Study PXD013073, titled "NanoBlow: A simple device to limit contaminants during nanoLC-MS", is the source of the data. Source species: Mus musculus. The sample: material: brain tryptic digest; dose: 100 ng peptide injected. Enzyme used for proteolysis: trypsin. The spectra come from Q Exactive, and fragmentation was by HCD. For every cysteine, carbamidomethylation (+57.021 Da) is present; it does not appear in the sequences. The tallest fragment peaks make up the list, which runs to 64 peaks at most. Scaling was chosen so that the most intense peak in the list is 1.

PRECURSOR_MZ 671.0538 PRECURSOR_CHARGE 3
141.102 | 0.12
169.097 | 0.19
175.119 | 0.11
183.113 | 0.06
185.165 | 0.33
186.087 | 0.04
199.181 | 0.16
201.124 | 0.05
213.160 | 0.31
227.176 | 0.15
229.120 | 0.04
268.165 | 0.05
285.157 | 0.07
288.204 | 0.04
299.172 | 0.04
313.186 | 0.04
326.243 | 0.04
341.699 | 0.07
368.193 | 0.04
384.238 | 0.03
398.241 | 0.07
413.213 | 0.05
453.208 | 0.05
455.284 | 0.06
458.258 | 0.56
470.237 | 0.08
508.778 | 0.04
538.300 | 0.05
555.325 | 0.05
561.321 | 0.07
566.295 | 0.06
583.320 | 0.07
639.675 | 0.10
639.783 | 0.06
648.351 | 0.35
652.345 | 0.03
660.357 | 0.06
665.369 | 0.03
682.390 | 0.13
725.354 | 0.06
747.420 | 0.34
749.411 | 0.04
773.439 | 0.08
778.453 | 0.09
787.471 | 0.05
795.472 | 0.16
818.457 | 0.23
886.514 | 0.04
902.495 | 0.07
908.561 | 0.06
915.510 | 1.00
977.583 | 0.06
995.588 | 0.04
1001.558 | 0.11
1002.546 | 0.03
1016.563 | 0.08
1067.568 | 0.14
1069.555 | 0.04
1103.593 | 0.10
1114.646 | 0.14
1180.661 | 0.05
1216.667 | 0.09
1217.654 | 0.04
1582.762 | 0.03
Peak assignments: 141.102 [internal-PA-CO], 169.097 [internal-PA], 175.119 [y1], 183.113 [internal-LS-H2O], 185.165 [a2], 186.087 [internal-GQ], 199.181 [internal-IL-CO], 201.124 [internal-LS], 213.160 [b2], 227.176 [internal-IL], 268.165 [internal-PAV], 285.157 [internal-NGI], 288.204 [y2], 299.172 [internal-IGQ], 326.243 [b3], 398.241 [internal-VIGQ], 413.213 [internal-IGQN], 458.258 [y8++], 508.778 [y9++], 561.321 [y4], 648.351 [y5], 682.390 [b7], 747.420 [y6], 778.453 [b8-NH3], 795.472 [b8], 818.457 [y7], 908.561 [b9], 915.510 [y8], 977.583 [b10-H2O], 995.588 [b10], 1016.563 [y9], 1103.593 [y10], 1216.667 [y11]
Rank 1: LVIGQNGILSTPAVSCIIR
ID confidence: secure, 99%
Formula: C88H155N25O26S
Backbone bonds with an ion: 13 of 18
Source protein: Phosphoglucomutase-1 (Pgm1, Q9D0F9)
Location: 86-104
Measured neutral mass: 2010.140 Da
Order not shown by the fragments: L1-V2, G4-G7, C16-I17